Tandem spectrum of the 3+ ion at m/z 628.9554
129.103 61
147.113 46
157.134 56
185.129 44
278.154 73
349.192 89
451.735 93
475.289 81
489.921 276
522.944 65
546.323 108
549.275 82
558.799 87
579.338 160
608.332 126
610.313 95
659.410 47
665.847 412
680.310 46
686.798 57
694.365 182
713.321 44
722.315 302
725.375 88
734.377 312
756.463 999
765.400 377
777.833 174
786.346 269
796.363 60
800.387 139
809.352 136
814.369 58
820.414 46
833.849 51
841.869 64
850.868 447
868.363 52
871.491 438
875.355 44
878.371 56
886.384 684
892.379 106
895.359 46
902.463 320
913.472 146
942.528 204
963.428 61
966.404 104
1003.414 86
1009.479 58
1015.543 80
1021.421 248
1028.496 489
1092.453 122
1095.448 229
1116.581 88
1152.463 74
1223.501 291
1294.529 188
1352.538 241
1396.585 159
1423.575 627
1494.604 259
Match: LAEQAERYDEMAEAMK - 99%
Elemental formula: C78H125N21O29S2
Monoisotopic mass: 1883.8393 Da
Precursor mass error: +2.7 ppm
Explained intensity: 23%
Bond coverage: 11 of 15
Source protein: 14-3-3 protein (BN1205_049880, B9Q0N7)
Labelled peaks: 886.384 = y15^2 | 850.868 = y14^2 | 722.315 = y12^2 | 786.346 = y13^2 | 777.833 = y13-17^2 | 809.352 = y7 | 349.192 = y3 | 549.275 = y5 | 278.154 = y2 | 841.869 = y14-18^2 | 129.103 = y1-18 | 686.798 = y11^2 | 157.134 = a2 | 680.310 = y6 | 147.113 = y1 | 185.129 = b2
Probable co-eluting peptide: GGDSADPLASLQK, 2+, precursor 629.82. Ions: 475.289 = y4 | 546.323 = y5 | 659.410 = y6 | 756.463 = y7 | 871.491 = y8 | 942.528 = y9

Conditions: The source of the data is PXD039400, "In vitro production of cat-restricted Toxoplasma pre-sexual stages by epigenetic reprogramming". The study's record names Homo sapiens and Toxoplasma gondii RH. Experimental condition: strain: RH AP2XII-1 mAID / AP2XI-2 mAID; material: infected human foreskin fibroblast cells; genotype: AP2XII-1 and AP2XI-2 conditional double knockdown (auxin-inducible degron); treatment: indole-3-acetic acid (AP2 depletion); time: 48 h; medium: DMEM with 10% fetal bovine serum. Proteins were proteolysed with trypsin. For these measurements the instrument was Q Exactive HF.